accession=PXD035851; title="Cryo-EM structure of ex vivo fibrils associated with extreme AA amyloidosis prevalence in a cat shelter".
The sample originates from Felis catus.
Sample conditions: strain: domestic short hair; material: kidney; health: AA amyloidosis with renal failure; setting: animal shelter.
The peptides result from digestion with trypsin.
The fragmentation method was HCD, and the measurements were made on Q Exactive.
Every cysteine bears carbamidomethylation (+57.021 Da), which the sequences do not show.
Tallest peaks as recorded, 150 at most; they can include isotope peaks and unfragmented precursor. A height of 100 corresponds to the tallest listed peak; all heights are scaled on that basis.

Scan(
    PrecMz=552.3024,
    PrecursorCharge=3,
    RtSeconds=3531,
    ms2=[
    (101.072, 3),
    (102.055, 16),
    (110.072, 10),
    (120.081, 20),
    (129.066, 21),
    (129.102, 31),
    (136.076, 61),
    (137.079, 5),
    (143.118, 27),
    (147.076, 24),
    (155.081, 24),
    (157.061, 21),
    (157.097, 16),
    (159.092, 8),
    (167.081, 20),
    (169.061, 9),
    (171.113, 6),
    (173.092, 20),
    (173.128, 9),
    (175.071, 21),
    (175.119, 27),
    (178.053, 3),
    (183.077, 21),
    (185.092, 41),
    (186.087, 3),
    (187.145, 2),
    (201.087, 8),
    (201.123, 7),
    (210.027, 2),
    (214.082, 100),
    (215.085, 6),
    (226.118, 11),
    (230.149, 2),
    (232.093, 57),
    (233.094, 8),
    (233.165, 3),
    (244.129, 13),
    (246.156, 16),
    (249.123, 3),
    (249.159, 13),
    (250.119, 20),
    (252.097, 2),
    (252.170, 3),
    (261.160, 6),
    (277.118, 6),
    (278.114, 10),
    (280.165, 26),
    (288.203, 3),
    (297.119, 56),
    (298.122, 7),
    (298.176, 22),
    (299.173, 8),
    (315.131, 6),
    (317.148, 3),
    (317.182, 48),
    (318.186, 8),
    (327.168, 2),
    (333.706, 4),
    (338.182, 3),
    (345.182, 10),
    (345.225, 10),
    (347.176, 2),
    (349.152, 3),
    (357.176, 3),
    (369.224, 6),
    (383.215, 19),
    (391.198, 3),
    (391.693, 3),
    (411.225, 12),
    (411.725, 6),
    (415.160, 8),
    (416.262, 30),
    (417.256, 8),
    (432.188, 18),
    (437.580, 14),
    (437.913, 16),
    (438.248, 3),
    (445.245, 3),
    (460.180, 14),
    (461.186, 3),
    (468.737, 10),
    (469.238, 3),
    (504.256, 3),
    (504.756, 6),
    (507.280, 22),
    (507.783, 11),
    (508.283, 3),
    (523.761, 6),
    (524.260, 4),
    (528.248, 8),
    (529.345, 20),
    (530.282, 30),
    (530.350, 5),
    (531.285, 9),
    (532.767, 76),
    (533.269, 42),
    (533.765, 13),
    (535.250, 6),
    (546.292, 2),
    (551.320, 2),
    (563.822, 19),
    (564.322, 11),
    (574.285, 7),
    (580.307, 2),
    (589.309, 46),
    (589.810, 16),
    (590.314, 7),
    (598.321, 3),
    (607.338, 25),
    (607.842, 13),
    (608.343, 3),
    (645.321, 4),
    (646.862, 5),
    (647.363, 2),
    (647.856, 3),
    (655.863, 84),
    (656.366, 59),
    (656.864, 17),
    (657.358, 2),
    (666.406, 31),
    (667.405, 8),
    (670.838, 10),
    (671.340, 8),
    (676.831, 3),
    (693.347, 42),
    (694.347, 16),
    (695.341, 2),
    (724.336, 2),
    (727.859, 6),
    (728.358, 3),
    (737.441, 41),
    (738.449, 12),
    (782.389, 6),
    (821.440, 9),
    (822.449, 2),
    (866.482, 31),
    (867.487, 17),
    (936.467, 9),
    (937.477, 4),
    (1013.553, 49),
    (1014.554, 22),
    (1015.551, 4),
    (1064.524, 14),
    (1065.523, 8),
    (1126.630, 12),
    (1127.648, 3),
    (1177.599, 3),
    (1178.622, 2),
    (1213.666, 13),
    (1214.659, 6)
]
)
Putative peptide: SSGLPSIFEAHIAGLR
Match confidence: 99%
Mods: none; Formula: C74H119N21O22; Calculated mass: 1653.8839 Da; Neutral mass: 1653.885 Da
Fragment ions:
m/z 102.055: E immonium
m/z 110.072: H immonium
m/z 120.081: F immonium
m/z 147.076: a2
m/z 157.061: b2-H2O
m/z 175.071: b2
m/z 175.119: y1
m/z 214.082: b3-H2O
m/z 215.085: b3-H2O isotope
m/z 232.093: b3
m/z 233.094: b3 isotope
m/z 280.165: internal-LPS-H2O
m/z 288.203: y2
m/z 298.176: internal-LPS
m/z 327.168: b4-H2O
m/z 333.706: y6²⁺
m/z 345.225: y3
m/z 369.224: y7²⁺
m/z 416.262: y4
m/z 445.245: internal-PSIF
m/z 507.280: y9²⁺
m/z 507.783: y9²⁺ isotope
m/z 508.283: y9²⁺ 2nd isotope
m/z 529.345: y5
m/z 530.350: y5 isotope
m/z 546.292: prec-H2O³⁺
m/z 563.822: y10²⁺
m/z 564.322: y10²⁺ isotope
m/z 574.285: internal-PSIFE
m/z 607.338: y11²⁺
m/z 607.842: y11²⁺ isotope
m/z 608.343: y11²⁺ 2nd isotope
m/z 645.321: internal-PSIFEA
m/z 646.862: y12-H2O²⁺
m/z 647.363: y12-H2O²⁺ isotope
m/z 655.863: y12²⁺
m/z 656.366: y12²⁺ isotope
m/z 656.864: y12²⁺ 2nd isotope
m/z 666.406: y6
m/z 667.405: y6 isotope
m/z 737.441: y7
m/z 738.449: y7 isotope
m/z 866.482: y8
m/z 867.487: y8 isotope
m/z 1013.553: y9
m/z 1014.554: y9 isotope
m/z 1015.551: y9 2nd isotope
m/z 1126.630: y10
m/z 1213.666: y11
m/z 1214.659: y11 isotope
Likely interfering peptide: EANYIGADKYFHAR (3+, m/z 552.27): b2 201.087, y2 246.156, b3 315.131, y3 383.215, y4 530.282, y5 693.347, y6 821.440, y7 936.467, y9 1064.524